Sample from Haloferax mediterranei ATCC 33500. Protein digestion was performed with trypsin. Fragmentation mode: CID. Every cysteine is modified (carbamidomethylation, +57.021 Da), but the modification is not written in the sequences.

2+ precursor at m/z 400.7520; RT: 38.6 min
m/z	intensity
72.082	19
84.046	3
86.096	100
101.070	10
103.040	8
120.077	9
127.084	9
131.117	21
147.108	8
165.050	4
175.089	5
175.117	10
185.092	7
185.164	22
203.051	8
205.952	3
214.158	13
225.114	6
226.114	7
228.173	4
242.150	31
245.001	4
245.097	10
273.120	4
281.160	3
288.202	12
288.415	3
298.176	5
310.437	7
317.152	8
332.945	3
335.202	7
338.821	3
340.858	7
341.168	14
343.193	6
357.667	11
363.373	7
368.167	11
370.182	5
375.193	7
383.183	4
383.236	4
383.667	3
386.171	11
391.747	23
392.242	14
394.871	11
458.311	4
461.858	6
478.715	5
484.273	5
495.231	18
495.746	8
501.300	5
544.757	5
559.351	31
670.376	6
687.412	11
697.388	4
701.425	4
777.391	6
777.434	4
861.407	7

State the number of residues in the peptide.
Peptide length = 7 residues.

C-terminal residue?
Arginine, R.

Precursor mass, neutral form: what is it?
799.489 Da, obtained as 2 × (m/z − 1.00728).

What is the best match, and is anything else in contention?
IQTGLLR
Probability correct: 95%

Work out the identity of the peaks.
* 86.10 = imm L/I
* 101.07 = imm Q
* 175.12 = y1+
* 214.16 = a2+
* 242.15 = b2+
* 288.20 = y2+
* 335.20 = y6-H2O++
* 343.19 = b3+
* 391.75 = parent-H2O++
* 392.24 = parent-NH3++
* 458.31 = y4+
* 559.35 = y5+
* 670.38 = y6-NH3+
* 687.41 = y6+

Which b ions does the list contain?
b2 and b3.